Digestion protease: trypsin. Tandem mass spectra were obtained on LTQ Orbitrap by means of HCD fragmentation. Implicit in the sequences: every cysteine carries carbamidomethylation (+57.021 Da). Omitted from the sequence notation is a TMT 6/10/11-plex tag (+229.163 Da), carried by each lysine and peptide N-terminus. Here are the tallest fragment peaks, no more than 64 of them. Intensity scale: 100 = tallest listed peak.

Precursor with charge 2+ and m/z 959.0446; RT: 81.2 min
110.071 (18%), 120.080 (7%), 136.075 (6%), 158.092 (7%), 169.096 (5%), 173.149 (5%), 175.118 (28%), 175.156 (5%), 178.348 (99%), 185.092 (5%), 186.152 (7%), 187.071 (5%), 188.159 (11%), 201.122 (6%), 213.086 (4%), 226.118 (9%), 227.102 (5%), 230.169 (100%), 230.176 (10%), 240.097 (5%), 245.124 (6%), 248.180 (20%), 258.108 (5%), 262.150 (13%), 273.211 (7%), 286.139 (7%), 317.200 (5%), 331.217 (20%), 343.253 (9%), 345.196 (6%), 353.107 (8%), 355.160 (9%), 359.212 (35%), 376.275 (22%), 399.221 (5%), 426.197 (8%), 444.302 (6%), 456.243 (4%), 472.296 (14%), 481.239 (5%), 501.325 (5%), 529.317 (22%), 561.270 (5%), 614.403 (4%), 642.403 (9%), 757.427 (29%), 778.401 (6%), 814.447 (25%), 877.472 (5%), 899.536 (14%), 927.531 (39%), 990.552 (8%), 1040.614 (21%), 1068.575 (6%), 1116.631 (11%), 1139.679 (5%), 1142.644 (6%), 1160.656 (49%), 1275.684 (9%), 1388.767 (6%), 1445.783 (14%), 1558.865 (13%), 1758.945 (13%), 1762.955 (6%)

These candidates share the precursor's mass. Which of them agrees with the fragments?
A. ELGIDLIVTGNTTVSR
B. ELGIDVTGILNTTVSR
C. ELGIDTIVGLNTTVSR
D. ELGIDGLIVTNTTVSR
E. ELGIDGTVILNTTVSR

Choice D (ELGIDGLIVTNTTVSR).

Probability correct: 99%
Interpreted peaks: 175.118 -> y1, 262.150 -> y2, 778.401 -> y7, 877.472 -> y8, 990.552 -> y9, 1160.656 -> y11, 1275.684 -> y12, 1388.767 -> y13, 1445.783 -> y14, 1558.865 -> y15, 359.212 -> b1, 472.296 -> b2, 529.317 -> b3, 642.403 -> b4, 757.427 -> b5, 814.447 -> b6, 927.531 -> b7, 1040.614 -> b8, 1139.679 -> b9, 158.092 -> y1-NH3, 245.124 -> y2-NH3, 1142.644 -> y11-H2O, 331.217 -> a1, 444.302 -> a2, 501.325 -> a3, 614.403 -> a4, 899.536 -> a7, 201.122 -> int VT, 286.139 -> int GID, 399.221 -> int LGID, 230.169 -> intact tag